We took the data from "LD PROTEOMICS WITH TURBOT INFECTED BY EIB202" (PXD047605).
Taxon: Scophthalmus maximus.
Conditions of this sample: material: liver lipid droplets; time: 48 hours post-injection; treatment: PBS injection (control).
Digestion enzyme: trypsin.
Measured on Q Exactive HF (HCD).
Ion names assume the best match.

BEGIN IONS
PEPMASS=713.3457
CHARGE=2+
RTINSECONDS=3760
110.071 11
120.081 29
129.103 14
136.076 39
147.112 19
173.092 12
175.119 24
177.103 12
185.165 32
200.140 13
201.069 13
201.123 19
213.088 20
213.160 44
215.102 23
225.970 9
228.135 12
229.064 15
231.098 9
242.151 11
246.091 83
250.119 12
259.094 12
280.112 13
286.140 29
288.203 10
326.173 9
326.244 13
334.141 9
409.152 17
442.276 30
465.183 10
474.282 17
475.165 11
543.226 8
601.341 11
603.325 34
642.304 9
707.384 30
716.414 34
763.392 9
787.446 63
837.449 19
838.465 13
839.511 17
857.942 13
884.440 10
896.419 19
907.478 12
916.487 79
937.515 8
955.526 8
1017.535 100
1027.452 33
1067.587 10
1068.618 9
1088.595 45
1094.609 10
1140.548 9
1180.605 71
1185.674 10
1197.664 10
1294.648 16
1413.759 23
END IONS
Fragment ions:
ion	m/z
y1	175.12
y2	288.20
y3	474.28
y4	603.33
y5	716.41
y6	787.45
y7	916.49
y8	1017.54
y9	1180.61
y10	1294.65
b2	246.09
b3	409.15
b2-17	229.06
int(TE-18)	213.09
int(TE)	231.10
imm Y	136.08
Sequence: MNYTEAIEWLR (99%)
Molecular formula: C64H96N16O19S | Theoretical neutral mass: 1424.6758 Da | Share of listed intensity explained: 45% | Bond coverage: 10 of 10 | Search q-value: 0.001 | Residues the ladder does not order: none